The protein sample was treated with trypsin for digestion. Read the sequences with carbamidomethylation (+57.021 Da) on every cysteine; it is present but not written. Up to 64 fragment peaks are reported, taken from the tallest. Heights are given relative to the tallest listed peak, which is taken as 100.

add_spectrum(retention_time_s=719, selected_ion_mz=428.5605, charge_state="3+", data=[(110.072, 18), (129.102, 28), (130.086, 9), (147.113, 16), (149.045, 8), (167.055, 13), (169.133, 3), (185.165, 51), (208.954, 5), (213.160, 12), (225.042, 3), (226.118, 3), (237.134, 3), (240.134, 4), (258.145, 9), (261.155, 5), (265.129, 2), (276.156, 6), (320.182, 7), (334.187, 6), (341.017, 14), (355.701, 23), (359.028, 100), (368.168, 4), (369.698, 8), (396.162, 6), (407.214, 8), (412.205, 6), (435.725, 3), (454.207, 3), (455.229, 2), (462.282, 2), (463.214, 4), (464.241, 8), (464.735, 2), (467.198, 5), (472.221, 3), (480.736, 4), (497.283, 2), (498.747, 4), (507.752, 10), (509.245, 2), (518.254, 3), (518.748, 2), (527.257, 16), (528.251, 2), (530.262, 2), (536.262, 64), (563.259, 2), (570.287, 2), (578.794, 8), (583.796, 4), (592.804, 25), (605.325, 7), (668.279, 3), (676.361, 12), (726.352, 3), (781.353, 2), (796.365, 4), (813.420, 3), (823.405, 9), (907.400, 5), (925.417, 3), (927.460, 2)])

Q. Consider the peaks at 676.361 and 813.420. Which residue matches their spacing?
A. Between the peaks lies a gap of 137.059, matching histidine (H), for which the residue mass is 137.059.

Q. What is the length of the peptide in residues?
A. Residue count: 13.

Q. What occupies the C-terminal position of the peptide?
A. Lysine, symbol K.

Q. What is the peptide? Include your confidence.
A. VLGSGGHASNKEK
Confidence: very strong

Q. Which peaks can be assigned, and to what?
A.
110.072: Imm-H
129.102: y1-H2O
130.086: y1-NH3
147.113: y1
185.165: a2
213.160: b2
258.145: y2-H2O
276.156: y2
407.214: y7 2+
435.725: y8 2+
455.229: y9-H2O 2+
498.747: y10-H2O 2+
507.752: y10 2+
527.257: y11-H2O 2+
536.262: y11 2+
583.796: y12-H2O 2+
592.804: y12 2+
605.325: y5
676.361: y6
813.420: y7
927.460: y9

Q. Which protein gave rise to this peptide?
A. Ryanodine receptor 1 (Ryr1, E9PZQ0), residues 3025 to 3037.

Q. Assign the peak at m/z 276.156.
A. m/z 276.156 represents y2, namely the last 2 residues (EK), charge 1+.

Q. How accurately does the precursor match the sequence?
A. Theory gives m/z 428.5616; the error is then -2.6 ppm.

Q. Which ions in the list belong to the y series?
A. y1, y2, y5, y6, y7, y8, y9, y10, y11 and y12.